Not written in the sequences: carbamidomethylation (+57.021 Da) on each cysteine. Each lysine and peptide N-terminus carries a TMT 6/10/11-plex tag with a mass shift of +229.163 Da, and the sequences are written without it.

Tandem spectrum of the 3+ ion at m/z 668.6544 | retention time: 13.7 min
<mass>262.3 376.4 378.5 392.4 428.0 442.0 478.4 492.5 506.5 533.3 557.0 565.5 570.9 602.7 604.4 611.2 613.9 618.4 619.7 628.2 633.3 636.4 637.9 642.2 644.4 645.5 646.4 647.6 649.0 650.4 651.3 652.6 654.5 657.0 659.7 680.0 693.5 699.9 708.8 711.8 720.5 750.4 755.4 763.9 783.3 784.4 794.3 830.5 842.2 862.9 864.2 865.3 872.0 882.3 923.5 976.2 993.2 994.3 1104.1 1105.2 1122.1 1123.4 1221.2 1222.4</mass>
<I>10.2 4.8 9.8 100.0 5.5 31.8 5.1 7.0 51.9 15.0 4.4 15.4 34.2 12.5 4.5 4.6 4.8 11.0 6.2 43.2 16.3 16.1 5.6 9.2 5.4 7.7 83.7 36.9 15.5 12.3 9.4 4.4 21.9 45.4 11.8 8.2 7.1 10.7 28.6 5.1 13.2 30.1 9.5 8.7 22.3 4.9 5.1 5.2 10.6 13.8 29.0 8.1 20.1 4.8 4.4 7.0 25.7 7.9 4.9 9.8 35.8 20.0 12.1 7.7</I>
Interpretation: DSTIHVEENGQSSESR, very strong
Calculated mass: 2002.9395 Da
Mass error: +0.9 ppm
Intensity explained: 57%
From protein: Pancreatic secretory granule membrane major glycoprotein GP2 (GP2, P55259)
Ion assignments:
- 262.3: y2+
- 392.4: b5++
- 442.0: b6++
- 506.5: b7++
- 533.3: b3+
- 565.5: y5+
- 570.9: b8++
- 611.2: y11++
- 628.2: b9++
- 646.4: b4+
- 647.6: b4+ isotope
- 680.0: y12++
- 693.5: y6+
- 720.5: b11++
- 750.4: y7+
- 763.9: b12++
- 783.3: b5+
- 784.4: b5+ isotope
- 830.5: y15++
- 862.9: b14-H2O++
- 864.2: y8+
- 865.3: y8+ isotope
- 872.0: b14++
- 882.3: b6+

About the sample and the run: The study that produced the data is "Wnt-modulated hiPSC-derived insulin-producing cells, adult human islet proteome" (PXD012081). The sample under study is from Homo sapiens. Experimental condition: run type: fraction series; material: hiPSC-derived pancreatic endocrine cells and adult pancreatic islets (mixed in TMT pool); extract: basic pH reversed-phase peptide fraction. The sample was digested using trypsin. These are CID spectra acquired on Orbitrap Fusion. Low-resolution MS/MS; allow 0.5 m/z on fragment masses.